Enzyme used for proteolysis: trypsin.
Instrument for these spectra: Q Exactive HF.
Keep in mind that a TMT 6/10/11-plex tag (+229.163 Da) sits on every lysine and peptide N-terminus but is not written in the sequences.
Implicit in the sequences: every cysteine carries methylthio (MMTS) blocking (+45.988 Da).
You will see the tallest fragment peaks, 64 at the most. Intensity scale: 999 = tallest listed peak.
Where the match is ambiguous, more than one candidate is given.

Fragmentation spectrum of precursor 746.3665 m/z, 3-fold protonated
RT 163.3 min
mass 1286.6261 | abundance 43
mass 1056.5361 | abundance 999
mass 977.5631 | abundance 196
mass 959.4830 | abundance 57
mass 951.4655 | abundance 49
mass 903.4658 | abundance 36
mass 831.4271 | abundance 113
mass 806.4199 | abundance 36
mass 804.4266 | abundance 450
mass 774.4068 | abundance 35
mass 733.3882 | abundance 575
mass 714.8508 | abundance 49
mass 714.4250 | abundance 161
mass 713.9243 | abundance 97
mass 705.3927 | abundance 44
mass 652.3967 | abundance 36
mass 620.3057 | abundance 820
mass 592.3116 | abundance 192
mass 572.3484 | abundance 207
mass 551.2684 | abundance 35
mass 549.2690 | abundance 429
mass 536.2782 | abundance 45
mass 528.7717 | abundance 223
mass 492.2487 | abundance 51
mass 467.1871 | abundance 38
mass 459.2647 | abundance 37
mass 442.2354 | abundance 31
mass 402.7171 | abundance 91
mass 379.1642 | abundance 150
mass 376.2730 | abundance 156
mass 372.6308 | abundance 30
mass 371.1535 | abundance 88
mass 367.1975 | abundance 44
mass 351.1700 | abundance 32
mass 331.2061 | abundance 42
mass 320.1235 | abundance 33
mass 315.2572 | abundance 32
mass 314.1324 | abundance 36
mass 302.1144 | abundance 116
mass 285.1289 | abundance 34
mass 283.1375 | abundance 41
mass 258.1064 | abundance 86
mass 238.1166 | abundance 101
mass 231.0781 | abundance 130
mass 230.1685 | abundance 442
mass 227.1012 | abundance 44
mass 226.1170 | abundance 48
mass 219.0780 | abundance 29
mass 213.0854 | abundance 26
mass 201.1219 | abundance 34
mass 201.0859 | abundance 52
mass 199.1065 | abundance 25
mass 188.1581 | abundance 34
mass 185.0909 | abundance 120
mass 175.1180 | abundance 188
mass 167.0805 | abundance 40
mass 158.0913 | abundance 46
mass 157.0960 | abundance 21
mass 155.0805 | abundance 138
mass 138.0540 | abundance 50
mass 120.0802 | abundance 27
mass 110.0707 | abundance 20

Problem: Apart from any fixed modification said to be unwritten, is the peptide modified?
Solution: Yes, it carries oxidation on M7.

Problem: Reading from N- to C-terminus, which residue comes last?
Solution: Residue: arginine (R).

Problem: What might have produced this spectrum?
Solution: CIGAIAM(+15.99)TEPGAGSDLQGVR (99%)

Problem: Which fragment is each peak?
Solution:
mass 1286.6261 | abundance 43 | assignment y13
mass 1056.5361 | abundance 999 | assignment y11
mass 977.5631 | abundance 196 | assignment ?
mass 959.4830 | abundance 57 | assignment y10
mass 951.4655 | abundance 49 | assignment b7
mass 903.4658 | abundance 36 | assignment ?
mass 831.4271 | abundance 113 | assignment y8
mass 806.4199 | abundance 36 | assignment ?
mass 804.4266 | abundance 450 | assignment b6
mass 774.4068 | abundance 35 | assignment y7
mass 733.3882 | abundance 575 | assignment b5
mass 714.8508 | abundance 49 | assignment ?
mass 714.4250 | abundance 161 | assignment ?
mass 713.9243 | abundance 97 | assignment ?
mass 705.3927 | abundance 44 | assignment a5
mass 652.3967 | abundance 36 | assignment ?
mass 620.3057 | abundance 820 | assignment b4
mass 592.3116 | abundance 192 | assignment a4
mass 572.3484 | abundance 207 | assignment y5
mass 551.2684 | abundance 35 | assignment ?
mass 549.2690 | abundance 429 | assignment b3
mass 536.2782 | abundance 45 | assignment ?
mass 528.7717 | abundance 223 | assignment y11^2
mass 492.2487 | abundance 51 | assignment b2
mass 467.1871 | abundance 38 | assignment ?
mass 459.2647 | abundance 37 | assignment y4
mass 442.2354 | abundance 31 | assignment y4-NH3
mass 402.7171 | abundance 91 | assignment ?
mass 379.1642 | abundance 150 | assignment b1
mass 376.2730 | abundance 156 | assignment ?
mass 372.6308 | abundance 30 | assignment ?
mass 371.1535 | abundance 88 | assignment ?
mass 367.1975 | abundance 44 | assignment ?
mass 351.1700 | abundance 32 | assignment a1
mass 331.2061 | abundance 42 | assignment y3
mass 320.1235 | abundance 33 | assignment int. AM(+15.99)T
mass 315.2572 | abundance 32 | assignment ?
mass 314.1324 | abundance 36 | assignment ?
mass 302.1144 | abundance 116 | assignment int. AM(+15.99)T-H2O
mass 285.1289 | abundance 34 | assignment ?
mass 283.1375 | abundance 41 | assignment int. PGAG
mass 258.1064 | abundance 86 | assignment ?
mass 238.1166 | abundance 101 | assignment ?
mass 231.0781 | abundance 130 | assignment ?
mass 230.1685 | abundance 442 | assignment cleaved tag
mass 227.1012 | abundance 44 | assignment int. EP
mass 226.1170 | abundance 48 | assignment int. PGA
mass 219.0780 | abundance 29 | assignment int. AM(+15.99)
mass 213.0854 | abundance 26 | assignment ?
mass 201.1219 | abundance 34 | assignment ?
mass 201.0859 | abundance 52 | assignment ?
mass 199.1065 | abundance 25 | assignment int. EP-CO
mass 188.1581 | abundance 34 | assignment ?
mass 185.0909 | abundance 120 | assignment ?
mass 175.1180 | abundance 188 | assignment y1
mass 167.0805 | abundance 40 | assignment ?
mass 158.0913 | abundance 46 | assignment y1-NH3
mass 157.0960 | abundance 21 | assignment int. GV
mass 155.0805 | abundance 138 | assignment int. PG
mass 138.0540 | abundance 50 | assignment ?
mass 120.0802 | abundance 27 | assignment ?
mass 110.0707 | abundance 20 | assignment ?

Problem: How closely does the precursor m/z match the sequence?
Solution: The m/z should be 746.3690 in theory, so the error is -3.4 ppm.

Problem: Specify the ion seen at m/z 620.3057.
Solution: m/z 620.3057 is assigned as b4, that is, the first 4 residues (CIGA), charge 1+.